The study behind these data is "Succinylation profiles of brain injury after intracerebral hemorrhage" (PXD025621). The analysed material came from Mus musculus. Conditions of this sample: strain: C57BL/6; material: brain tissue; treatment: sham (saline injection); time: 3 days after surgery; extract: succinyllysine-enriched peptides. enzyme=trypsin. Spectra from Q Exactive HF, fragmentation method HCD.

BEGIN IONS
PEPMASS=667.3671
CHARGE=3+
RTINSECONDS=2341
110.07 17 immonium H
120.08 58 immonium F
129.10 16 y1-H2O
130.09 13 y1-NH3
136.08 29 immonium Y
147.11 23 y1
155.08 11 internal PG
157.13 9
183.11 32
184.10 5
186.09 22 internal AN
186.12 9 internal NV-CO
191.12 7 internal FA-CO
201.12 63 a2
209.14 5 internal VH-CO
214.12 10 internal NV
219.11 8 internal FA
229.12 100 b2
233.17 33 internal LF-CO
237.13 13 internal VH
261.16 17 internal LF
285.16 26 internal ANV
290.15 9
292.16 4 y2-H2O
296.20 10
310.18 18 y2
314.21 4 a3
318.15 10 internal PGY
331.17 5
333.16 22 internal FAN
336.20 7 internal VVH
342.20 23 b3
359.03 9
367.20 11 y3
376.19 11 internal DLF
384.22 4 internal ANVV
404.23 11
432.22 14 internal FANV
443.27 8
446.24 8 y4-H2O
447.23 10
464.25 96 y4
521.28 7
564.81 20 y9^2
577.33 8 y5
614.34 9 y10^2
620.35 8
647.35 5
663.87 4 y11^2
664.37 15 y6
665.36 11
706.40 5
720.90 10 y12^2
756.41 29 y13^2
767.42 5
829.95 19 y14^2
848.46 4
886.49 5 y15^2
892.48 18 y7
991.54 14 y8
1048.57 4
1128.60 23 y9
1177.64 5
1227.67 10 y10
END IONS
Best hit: LDLFANVVHVK[+100.0160]SLPGYK
Estimated probability: 99%
Mods: succinylation on K11
Mass error: +0.8 ppm
Explained intensity: 85%
Source protein: Isocitrate dehydrogenase [NAD] subunit, mitochondrial (Idh3b, Q91VA7)
Observed mass: 1999.079 Da